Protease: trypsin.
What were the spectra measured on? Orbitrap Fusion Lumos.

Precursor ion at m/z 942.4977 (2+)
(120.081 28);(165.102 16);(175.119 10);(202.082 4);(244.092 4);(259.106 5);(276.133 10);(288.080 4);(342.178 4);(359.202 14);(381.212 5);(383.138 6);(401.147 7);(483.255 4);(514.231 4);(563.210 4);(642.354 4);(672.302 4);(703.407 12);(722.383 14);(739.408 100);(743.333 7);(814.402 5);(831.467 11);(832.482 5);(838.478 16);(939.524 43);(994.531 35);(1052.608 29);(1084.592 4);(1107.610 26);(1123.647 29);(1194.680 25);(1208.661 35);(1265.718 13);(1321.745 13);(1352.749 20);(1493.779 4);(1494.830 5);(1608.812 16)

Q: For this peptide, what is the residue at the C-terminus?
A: It is arginine (R).

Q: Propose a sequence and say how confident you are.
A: EMASLSAAAITVPPSVPSR
Confidence: high

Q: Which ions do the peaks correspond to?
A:
ion	m/z
y1	175.119
y3-NH3	342.178
y3	359.202
int VPPS	381.212
b4-H2O	401.147
b5-H2O	514.231
y6	642.354
b7-H2O	672.302
y7-NH3	722.383
y7	739.408
b8-H2O	743.333
y8	838.478
y9	939.524
y10	1052.608
y11	1123.647
y12	1194.680
y13	1265.718
y14	1352.749